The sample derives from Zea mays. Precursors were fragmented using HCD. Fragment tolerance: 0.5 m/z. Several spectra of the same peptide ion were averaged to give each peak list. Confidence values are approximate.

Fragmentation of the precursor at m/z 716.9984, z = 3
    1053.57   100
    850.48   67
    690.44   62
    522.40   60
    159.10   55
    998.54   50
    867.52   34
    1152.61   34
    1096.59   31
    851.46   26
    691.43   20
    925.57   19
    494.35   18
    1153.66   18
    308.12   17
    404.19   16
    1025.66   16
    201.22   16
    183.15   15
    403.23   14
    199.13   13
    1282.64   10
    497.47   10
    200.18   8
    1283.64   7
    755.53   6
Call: HSAIITDEGEVFC[Carbamidomethyl]WGWNK
Confidence: probable
PTMs: carbamidomethylation on C13
Elemental formula: C97H137N25O29S
Matched intensity: 73%
Bonds covered: 6 of 17
Marked peaks:
mz,ion
159.10,immonium W
494.35,a5
522.40,b5
690.44,y5
691.43,y5+i
850.48,y6
851.46,y6+i
867.52,b8
1053.57,b10
1096.59,y8
1152.61,b11
1153.66,b11+i
1282.64,y10
1283.64,y10+i